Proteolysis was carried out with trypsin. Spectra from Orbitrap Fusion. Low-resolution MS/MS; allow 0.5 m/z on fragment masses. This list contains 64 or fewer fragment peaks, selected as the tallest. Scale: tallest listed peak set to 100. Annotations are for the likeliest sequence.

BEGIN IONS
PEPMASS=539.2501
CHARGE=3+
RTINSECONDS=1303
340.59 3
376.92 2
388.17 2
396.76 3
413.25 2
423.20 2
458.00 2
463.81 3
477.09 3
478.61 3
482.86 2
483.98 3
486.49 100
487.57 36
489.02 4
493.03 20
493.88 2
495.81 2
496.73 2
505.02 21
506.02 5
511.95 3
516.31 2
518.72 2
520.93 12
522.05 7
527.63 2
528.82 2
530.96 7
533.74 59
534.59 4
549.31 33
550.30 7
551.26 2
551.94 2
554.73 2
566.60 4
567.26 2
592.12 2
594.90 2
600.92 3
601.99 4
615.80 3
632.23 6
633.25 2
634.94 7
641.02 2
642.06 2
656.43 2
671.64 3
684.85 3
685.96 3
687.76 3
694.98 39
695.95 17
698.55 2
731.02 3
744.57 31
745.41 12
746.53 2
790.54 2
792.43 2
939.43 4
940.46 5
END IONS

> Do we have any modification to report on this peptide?
Yes, it bears carbamidomethylation on C3 and carbamidomethylation on C6.

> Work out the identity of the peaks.
  549.31 y4
  493.03 y7++ +C[Carbamidomethyl]FK
  694.98 y10++ +C[Carbamidomethyl]ED
  744.57 y11++ +V
  632.23 b5
  792.43 b6 +C[Carbamidomethyl]
  396.76 b6++
  939.43 b7 +F
  633.25 b5 iso1

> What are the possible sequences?
KVC[Carbamidomethyl]EDC[Carbamidomethyl]FKPYNR (secure)

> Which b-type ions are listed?
b5, b6 and b7.